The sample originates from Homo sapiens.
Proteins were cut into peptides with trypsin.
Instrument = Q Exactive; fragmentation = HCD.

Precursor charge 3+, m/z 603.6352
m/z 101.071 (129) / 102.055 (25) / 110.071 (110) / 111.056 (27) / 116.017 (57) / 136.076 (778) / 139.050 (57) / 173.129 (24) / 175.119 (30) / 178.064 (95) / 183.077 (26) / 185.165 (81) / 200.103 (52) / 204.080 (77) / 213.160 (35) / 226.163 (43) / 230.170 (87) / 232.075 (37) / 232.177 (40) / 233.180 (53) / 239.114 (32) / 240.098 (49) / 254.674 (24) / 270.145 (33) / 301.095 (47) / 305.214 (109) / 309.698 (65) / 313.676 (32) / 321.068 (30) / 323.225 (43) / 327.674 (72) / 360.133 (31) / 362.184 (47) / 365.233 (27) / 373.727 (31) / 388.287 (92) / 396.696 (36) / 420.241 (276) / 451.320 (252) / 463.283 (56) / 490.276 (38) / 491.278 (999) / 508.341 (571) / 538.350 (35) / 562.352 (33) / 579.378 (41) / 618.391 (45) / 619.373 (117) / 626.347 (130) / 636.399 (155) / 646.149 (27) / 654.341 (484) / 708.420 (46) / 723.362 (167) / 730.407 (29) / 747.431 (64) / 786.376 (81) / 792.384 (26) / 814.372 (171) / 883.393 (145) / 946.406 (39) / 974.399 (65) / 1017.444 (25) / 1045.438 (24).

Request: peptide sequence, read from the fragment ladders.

The precursor ion at m/z 603.6352 carries charge 3+, so its neutral mass is 1807.884 Da.

y ladder, read from the C-terminal end, beginning with water plus a proton (19.018):
y1 451.320: +432.302 = K(+304.21)
y2 508.341: +57.021 = G
y3 636.399: +128.058 = Q
The gap from the last y ion to the whole peptide (MH+) is 1172.49, which corresponds to residues not identified by this step

b-ion ladder, read starting at the N-terminus, from a single proton (1.007):
b1 420.241: +419.234 = D with the terminal +304.21
b2 491.278: +71.037 = A
b3 654.341: +163.063 = Y
b4 814.372: +160.031 = C(+57.02)
b5 974.399: +160.027 = C(+57.02)
b6 1045.438: +71.039 = A

Across the two ladders, b 1045.438 to the complement of y 636.399: 128.06 = Q

This spectrum was matched to (tmtpro)-DAYC(cam)C(cam)AQQGK(tmtpro), which has a computed mass of 1807.884 Da.

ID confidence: high
Fragment annotation:
mz,ion
101.071,imm Q
136.076,imm Y
200.103,internal AQ
204.080,internal C(cam)A-CO
226.163,y1++
232.075,internal C(cam)A
254.674,y2++
305.214,whole tag
321.068,internal C(cam)C(cam)
360.133,internal C(cam)AQ
420.241,b1
451.320,y1
463.283,a2
491.278,b2
508.341,y2
618.391,y3-H2O
619.373,y3-NH3
626.347,a3
636.399,y3
654.341,b3
747.431,y4-NH3
786.376,a4
814.372,b4
946.406,a5
974.399,b5
1017.444,a6
1045.438,b6